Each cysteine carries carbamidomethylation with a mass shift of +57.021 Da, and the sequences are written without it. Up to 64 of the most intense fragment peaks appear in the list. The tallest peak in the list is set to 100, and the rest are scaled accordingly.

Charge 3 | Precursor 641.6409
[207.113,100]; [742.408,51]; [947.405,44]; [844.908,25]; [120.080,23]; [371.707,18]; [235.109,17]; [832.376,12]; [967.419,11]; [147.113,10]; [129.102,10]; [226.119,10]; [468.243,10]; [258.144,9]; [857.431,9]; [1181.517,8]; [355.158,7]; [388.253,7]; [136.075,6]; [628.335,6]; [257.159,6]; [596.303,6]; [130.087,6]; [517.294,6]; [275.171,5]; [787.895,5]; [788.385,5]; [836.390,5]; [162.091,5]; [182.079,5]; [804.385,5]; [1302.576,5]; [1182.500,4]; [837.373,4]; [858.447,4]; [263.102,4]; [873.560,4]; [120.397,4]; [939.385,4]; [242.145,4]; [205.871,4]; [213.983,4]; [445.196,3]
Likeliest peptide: SFDTDRSGTVDPQELQK
Confidence: 99%
Modifications: none
Molecular formula: C80H127N23O32
Theoretical neutral mass: 1921.9017 Da
Matched intensity: 74%
Protein match: Sorcin (SRI, P30626)
Precursor neutral mass: 1921.901 Da
Order not shown by the fragments: S1-F2, D3-T9, P12-Q13
Interpreted peaks: 147.11 is y1 +K, 275.17 is y2 +Q, 388.25 is y3 +L, 517.29 is y4 +E, 742.41 is y6 +PQ, 371.71 is y6 2+, 857.43 is y7 +D, 844.91 is y15 2+, 235.11 is b2 +SF, 967.42 is b9, 1181.52 is b11 +VD, 129.10 is y1-H2O, 130.09 is y1-NH3, 257.16 is y2-H2O, 258.14 is y2-NH3, 628.34 is y5-NH3, 836.39 is y15-NH3 2+, 207.11 is a2, 226.12 is int PQ, 263.10 is int FD, 355.16 is int PQE, 468.24 is int PQEL, 596.30 is int PQELQ, 120.08 is imm. F

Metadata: Species sampled: Homo sapiens. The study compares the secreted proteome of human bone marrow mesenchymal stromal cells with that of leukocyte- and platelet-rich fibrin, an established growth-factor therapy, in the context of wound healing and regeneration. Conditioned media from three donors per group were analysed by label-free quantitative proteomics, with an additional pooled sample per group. Cleavage enzyme: trypsin. Acquisition: HCD on LTQ Orbitrap Elite.